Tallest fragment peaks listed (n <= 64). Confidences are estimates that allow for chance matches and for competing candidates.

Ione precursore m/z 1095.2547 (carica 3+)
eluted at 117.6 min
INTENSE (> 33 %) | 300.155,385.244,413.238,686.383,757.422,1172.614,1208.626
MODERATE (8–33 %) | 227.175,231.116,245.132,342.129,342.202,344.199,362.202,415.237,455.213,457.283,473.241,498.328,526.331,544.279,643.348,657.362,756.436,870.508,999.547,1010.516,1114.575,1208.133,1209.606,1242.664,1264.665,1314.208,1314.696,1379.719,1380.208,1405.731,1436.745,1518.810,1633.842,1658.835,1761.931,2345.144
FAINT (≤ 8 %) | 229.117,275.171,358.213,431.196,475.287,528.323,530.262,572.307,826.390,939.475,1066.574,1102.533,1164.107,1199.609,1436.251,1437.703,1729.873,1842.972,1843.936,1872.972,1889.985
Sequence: LADIIMVLAPDEIQKDIYKDEIAPNLSAGK (99%)
Chemical formula: C147H243N35O47S | Monoisotopic mass: 3282.7421 Da | Mass error: +0.0 ppm | Bonds covered: 22 of 29 | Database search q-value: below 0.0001 | Protein match: Ketol-acid reductoisomerase (NADP(+)) (ilvC, Q8DW43) | Location: 73-102 | Organism: Streptococcus mutans
What each peak is: 275.171 (y3) | 362.202 (y4) | 475.287 (y5) | 686.383 (y7) | 757.422 (y8) | 870.508 (y9) | 999.547 (y10) | 1114.575 (y11) | 1242.664 (y12) | 1405.731 (y13) | 1518.810 (y14) | 1633.842 (y15) | 1761.931 (y16) | 1889.985 (y17) | 1066.574 (y19++) | 1172.614 (y21++) | 1208.133 (y22++) | 1264.665 (y23++) | 1314.208 (y24++) | 1379.719 (y25++) | 1436.251 (y26++) | 300.155 (b3) | 413.238 (b4) | 526.331 (b5) | 657.362 (b6) | 756.436 (b7) | 344.199 (y4-H2O) | 457.283 (y5-H2O) | 572.307 (y6-NH3) | 1872.972 (y17-NH3) | 1164.107 (y21-NH3++) | 1199.609 (y22-NH3++) | 385.244 (a4) | 498.328 (a5) | 227.175 (int. II) | 229.117 (int. DI) | 231.116 (int. MV) | 245.132 (int. IM) | 342.129 (int. PDE) | 342.202 (int. DII) | 358.213 (int. IIM) | 415.237 (int. MVLA) | 455.213 (int. PDEI) | 473.241 (int. DIIM) | 1208.626 (y22++ isotope) | 1436.745 (y26++ isotope)

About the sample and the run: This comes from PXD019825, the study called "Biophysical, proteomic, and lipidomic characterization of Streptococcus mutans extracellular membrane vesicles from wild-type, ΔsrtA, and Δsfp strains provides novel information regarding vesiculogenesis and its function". Biological source: Streptococcus mutans serotype C. Conditions of this sample: material: cytoplasmic membrane; medium: Terleckyj defined medium; genotype: wild type. Digestion: trypsin. The measurements were made on Q Exactive HF.